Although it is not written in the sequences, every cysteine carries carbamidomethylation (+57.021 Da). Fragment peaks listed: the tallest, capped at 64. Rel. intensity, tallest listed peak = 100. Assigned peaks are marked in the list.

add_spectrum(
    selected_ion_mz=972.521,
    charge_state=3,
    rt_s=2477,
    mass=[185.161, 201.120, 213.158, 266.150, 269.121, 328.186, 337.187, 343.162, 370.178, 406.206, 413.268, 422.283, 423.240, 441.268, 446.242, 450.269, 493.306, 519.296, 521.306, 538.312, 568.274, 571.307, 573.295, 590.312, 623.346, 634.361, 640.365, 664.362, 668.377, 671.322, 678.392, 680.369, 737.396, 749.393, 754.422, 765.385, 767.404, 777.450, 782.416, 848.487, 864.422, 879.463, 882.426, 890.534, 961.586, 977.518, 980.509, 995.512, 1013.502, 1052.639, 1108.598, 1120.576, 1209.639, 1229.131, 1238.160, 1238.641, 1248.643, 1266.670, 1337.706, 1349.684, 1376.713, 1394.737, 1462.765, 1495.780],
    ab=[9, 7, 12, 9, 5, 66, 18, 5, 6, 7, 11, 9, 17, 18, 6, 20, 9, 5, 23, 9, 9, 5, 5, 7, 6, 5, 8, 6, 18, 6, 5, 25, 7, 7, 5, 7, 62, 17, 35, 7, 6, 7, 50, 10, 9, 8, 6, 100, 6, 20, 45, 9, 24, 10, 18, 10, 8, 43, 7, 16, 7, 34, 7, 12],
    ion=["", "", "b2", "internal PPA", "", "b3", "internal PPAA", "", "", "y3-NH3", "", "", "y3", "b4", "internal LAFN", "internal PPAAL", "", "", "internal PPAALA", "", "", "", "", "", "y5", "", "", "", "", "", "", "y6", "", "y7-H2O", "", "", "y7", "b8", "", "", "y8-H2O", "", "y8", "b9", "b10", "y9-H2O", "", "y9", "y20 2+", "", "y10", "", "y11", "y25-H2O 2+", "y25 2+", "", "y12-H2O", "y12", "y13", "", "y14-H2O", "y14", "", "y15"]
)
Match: IVDIPPAALAFNPTTGAGTIIDSGTVFTR [99%]
Modified residues: none
Molecular formula: C132H211N33O41
Intensity explained: 71%
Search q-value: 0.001
Precursor neutral mass: 2914.541 Da

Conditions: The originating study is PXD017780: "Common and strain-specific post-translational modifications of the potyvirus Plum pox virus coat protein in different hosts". Phosphorylation and O-GlcNAcylation of the Plum pox virus coat protein were mapped in virions purified from different hosts and virus strains. This run is a phosphopeptide-enriched sample of virions from Prunus persica infected with the PPV-5'BD-GFP clone. The sample: material: purified virions; extract: phosphopeptide enrichment (IMAC). Enzyme: trypsin. Instrument = TripleTOF 5600.